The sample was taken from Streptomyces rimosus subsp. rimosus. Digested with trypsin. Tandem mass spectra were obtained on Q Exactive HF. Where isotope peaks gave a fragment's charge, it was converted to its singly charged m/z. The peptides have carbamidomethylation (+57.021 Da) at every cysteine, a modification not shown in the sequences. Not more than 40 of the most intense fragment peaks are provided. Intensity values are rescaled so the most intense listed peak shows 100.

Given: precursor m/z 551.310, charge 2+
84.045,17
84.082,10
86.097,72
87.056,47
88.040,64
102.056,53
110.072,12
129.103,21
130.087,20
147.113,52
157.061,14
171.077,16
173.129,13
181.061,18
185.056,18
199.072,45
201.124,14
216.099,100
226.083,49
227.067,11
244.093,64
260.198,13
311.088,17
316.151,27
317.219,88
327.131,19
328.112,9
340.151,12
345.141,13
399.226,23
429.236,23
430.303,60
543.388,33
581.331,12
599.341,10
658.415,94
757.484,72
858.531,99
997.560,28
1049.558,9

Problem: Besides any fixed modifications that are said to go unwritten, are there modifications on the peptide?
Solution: None to report.

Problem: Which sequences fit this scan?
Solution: NETVDIIGIK
Certainty: firm
Next best: none

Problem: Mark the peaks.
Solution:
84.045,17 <E-H2O immonium>
84.082,10 <K-NH3 immonium>
86.097,72 <L/I immonium>
87.056,47 <a1>
88.040,64 <D immonium>
102.056,53 <E immonium>
110.072,12 <?>
129.103,21 <y1-H2O>
130.087,20 <y1-NH3>
147.113,52 <y1>
157.061,14 <?>
171.077,16 <?>
173.129,13 <TV-CO internal>
181.061,18 <?>
185.056,18 <?>
199.072,45 <?>
201.124,14 <TV internal>
216.099,100 <a2>
226.083,49 <b2-H2O>
227.067,11 <b2-NH3>
244.093,64 <b2>
260.198,13 <y2>
311.088,17 <?>
316.151,27 <TVD internal>
317.219,88 <y3>
327.131,19 <b3-H2O>
328.112,9 <b3-NH3>
340.151,12 <?>
345.141,13 <b3>
399.226,23 <DIIG internal>
429.236,23 <TVDI internal>
430.303,60 <y4>
543.388,33 <y5>
581.331,12 <?>
599.341,10 <?>
658.415,94 <y6>
757.484,72 <y7>
858.531,99 <y8>
997.560,28 <?>
1049.558,9 <?>